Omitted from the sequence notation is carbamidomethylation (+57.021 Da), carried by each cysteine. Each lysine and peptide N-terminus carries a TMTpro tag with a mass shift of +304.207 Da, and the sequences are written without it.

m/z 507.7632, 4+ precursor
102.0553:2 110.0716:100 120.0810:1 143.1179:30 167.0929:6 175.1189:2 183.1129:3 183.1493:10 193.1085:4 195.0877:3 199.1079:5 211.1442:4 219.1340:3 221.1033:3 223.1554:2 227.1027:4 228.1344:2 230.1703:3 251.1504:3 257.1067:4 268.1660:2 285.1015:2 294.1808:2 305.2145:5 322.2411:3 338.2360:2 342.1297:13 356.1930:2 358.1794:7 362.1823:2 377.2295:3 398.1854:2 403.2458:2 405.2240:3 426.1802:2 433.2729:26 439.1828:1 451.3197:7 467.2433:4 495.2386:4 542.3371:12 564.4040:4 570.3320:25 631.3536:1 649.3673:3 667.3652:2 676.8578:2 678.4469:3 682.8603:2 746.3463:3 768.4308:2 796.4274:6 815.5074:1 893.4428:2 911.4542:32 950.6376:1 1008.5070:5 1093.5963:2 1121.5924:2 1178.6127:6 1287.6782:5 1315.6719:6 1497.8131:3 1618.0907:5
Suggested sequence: QHPEDPIGHPIM[+15.9949]HLS
Confidence: 0.85
Next best: QHPEDPIGHP[+15.9949]IMHLS 0.10
Elemental formula: C83[13C]7H139N23[15N]2O26S
Calculated mass: 2027.0219 Da
Precursor mass error: +0.9 ppm
Share of listed intensity explained: 76%
Cleavages seen: 10 of 14
Source protein: Aldehyde oxidase (AOX1, Q06278)
Neutral mass: 2027.024 Da
Fragment matches (first sequence): imm(E) = 102.0553, imm(H) = 110.0716, int(GH-CO) = 167.0929, int(PI-CO) = 183.1493, int(GH) = 195.0877, int(PE-CO) = 199.1079, int(PI) = 211.1442, y2 = 219.1340, int(HL-CO) = 223.1554, int(PE) = 227.1027, int(HL) = 251.1504, int(M[+15.9949]H-CO) = 257.1067, int(PIG) = 268.1660, int(M[+15.9949]H) = 285.1015, cleaved tag = 305.2145, int(PED) = 342.1297, y3 = 356.1930, int(PIM[+15.9949]) = 358.1794, int(IM[+15.9949]H) = 398.1854, int(PIGH) = 405.2240, b1 = 433.2729, int(PEDP) = 439.1828, int(HPIM[+15.9949]) = 495.2386, a2 = 542.3371, b2 = 570.3320, y6-CH4SO = 649.3673, a4 = 768.4308, b4 = 796.4274, b5-H2O = 893.4428, b5 = 911.4542, b6 = 1008.5070, a7 = 1093.5963, b7 = 1121.5924, b8 = 1178.6127, a9 = 1287.6782, b9 = 1315.6719

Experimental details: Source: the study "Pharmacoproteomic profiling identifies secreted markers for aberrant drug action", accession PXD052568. The sample was prepared from Homo sapiens. Experimental condition: strain: HepaRG. Peptides were generated by digestion with trypsin.